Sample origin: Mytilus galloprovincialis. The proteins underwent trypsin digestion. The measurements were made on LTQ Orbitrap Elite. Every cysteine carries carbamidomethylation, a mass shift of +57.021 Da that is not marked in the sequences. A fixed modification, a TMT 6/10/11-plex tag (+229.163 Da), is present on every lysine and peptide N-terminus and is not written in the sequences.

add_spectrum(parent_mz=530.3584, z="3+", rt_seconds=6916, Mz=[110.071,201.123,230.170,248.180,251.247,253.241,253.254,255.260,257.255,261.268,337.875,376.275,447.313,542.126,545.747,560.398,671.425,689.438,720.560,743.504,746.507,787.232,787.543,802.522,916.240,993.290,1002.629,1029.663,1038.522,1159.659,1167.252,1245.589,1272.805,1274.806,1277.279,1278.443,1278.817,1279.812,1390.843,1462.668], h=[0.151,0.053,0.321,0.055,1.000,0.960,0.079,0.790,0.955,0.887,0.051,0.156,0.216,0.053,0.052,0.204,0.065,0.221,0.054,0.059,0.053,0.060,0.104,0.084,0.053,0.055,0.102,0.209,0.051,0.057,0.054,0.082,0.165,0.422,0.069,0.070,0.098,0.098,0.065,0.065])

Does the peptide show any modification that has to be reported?
No, there is none to report.

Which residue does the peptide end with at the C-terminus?
Lysine, written K.

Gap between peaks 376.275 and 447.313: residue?
The gap equals 71.038 and corresponds to alanine (A), which has a residue mass of 71.037.

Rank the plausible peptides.
KSLIELAK (prob. 0.99)

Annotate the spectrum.
376.275 is y1 +K; 447.313 is y2 +A; 560.398 is y3 +L; 689.438 is y4 +E; 802.522 is y5 +I; 1002.629 is y7 +SL; 787.543 is b3 +KSL; 1029.663 is b5 +IE; 671.425 is y4-H2O; 230.170 is cleaved tag